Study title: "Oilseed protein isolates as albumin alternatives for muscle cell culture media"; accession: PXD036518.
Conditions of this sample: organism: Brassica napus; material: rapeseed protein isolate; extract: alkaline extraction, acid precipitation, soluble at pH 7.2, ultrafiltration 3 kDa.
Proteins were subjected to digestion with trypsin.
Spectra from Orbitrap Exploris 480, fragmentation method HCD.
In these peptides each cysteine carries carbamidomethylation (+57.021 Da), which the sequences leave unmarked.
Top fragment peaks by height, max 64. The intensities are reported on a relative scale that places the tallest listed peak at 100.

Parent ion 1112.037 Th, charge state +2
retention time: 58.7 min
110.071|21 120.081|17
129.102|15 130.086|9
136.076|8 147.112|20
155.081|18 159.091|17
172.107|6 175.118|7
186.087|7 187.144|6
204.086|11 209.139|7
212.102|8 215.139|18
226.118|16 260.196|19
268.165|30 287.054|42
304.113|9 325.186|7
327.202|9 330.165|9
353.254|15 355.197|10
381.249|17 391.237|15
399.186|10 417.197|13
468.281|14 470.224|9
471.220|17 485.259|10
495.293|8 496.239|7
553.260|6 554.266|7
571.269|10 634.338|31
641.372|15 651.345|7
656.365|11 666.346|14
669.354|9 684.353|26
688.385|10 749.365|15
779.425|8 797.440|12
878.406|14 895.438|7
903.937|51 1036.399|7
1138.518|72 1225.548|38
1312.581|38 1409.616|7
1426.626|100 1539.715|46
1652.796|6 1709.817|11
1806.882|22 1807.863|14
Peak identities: y1 +K at 147.112, y2 +I at 260.196, y3 +M at 391.237, y5 +GW at 634.338, y6 +D at 749.365, y7 +E at 878.406, y9 +PY at 1138.518, y10 +S at 1225.548, y11 +S at 1312.581, y12 +N at 1426.626, y13 +I at 1539.715, y14 +L at 1652.796, y15 +G at 1709.817, y16 +P at 1806.882, y16++ at 903.937, b2 +LT at 215.139, b3 +D at 330.165, b4 +S at 417.197, b6 +PG at 571.269, b7 +L at 684.353, b8 +I at 797.440, y1-H2O at 129.102, y1-NH3 at 130.086, y12-NH3 at 1409.616, b4-H2O at 399.186, b5-H2O at 496.239, b6-H2O at 553.260, b7-H2O at 666.346, b8-H2O at 779.425, a2 at 187.144, a7 at 656.365, int(PG) at 155.081, int(PGL) at 268.165, int(TDS) at 304.113, int(SPGL) at 355.197, int(PGLI) at 381.249, int(PGLIN) at 495.293, immonium Y at 136.076, immonium W at 159.091
Potential peptides:
1) LTDSPGLINSSPYEDGWMIK (prob. 0.99)
PTMs: none; Intensity explained: 73%; Bonds covered: 16 of 19; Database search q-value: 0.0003; Order not shown by the fragments: L1-T2, P12-Y13, G16-W17